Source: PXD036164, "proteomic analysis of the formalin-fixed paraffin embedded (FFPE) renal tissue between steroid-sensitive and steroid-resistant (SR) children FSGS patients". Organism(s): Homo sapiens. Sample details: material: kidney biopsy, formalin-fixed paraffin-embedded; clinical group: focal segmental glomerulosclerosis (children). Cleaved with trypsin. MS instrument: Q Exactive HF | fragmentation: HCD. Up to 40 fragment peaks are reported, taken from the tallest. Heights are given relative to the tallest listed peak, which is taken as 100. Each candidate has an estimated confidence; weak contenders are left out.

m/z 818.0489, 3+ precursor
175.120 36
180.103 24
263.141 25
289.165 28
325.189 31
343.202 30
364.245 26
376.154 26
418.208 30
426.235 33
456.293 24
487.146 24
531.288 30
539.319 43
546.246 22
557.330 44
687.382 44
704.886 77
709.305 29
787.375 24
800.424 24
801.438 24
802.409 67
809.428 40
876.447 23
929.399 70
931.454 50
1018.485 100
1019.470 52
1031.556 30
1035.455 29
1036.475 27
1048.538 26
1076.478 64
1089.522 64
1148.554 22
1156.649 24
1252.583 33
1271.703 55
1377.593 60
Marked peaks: y1 +R (175.120); y2 +N (289.165); y3 +E (418.208); y4 +L (531.288); y5 +K[Formyl] (687.382); y6 +D (802.409); y7 +E (931.454); y8 +S (1018.485); y9 +A (1089.522); y10 +Y (1252.583); b10-H2O (1035.455)
ID: AGSNVM[Oxidation]QTFTFYASEDK[Formyl]LENR
How sure: very likely, 90%
Molecular formula: C105H158N28O38S
Calculated mass: 2451.1013 Da
Matched intensity: 33%
Protein: Betaine--homocysteine S-methyltransferase 1 (BHMT, Q93088)
Species: Homo sapiens
Observed mass: 2451.125 Da